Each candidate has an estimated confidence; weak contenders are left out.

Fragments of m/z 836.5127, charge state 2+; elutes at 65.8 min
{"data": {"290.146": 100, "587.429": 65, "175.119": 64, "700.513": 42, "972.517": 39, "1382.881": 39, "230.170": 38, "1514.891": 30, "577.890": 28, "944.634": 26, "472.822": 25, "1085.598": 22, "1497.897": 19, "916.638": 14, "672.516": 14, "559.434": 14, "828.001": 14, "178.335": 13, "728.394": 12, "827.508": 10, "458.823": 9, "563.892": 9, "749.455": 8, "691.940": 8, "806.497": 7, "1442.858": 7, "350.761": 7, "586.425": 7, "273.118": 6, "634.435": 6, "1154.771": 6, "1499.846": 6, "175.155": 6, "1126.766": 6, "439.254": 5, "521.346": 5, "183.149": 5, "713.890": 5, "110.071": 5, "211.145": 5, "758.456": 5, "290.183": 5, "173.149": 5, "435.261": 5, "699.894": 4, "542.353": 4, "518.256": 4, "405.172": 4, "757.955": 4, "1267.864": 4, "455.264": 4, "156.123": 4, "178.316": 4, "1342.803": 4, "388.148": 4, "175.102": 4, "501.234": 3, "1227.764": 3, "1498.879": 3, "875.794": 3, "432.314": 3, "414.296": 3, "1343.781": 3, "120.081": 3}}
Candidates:
- [+229.1629]-K[+229.1629]LPFPIIDDR (confidence 99%)
Formula: C73[13C]8H132N16[15N]2O19 | Calculated mass: 1671.0125 Da | Intensity explained: 76% | Cleavages seen: 8 of 9 | Taxon: Homo sapiens | Precursor neutral mass: 1671.011 Da | Cleavage: one end was not made by the enzyme | Residues the ladder does not order: P3-F4
Peak assignments:
F immonium	120.081
y1	175.119
int LP-CO	183.149
int LP	211.145
intact tag	230.170
y2-NH3	273.118
y2	290.146
y3-NH3	388.148
y3	405.172
int PIID	439.254
int LPFP	455.264
y4-NH3	501.234
y4	518.256
b5++	521.346
a1	559.434
b6++	577.890
b1	587.429
b7++	634.435
a2	672.516
b8++	691.940
b2	700.513
y6	728.394
b9++	749.455
prec-H2O++	827.508
prec-NH3++	828.001
a4	916.638
b4	944.634
y8	972.517
y9	1085.598
b6	1154.771
b7	1267.864
b8	1382.881
b9	1497.897

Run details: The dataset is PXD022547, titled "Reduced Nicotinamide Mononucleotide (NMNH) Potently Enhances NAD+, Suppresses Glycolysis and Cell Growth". Organism(s): Homo sapiens. Sample details: material: cultured cells. The digesting enzyme was trypsin. Which instrument and fragmentation? Orbitrap Fusion Lumos and HCD.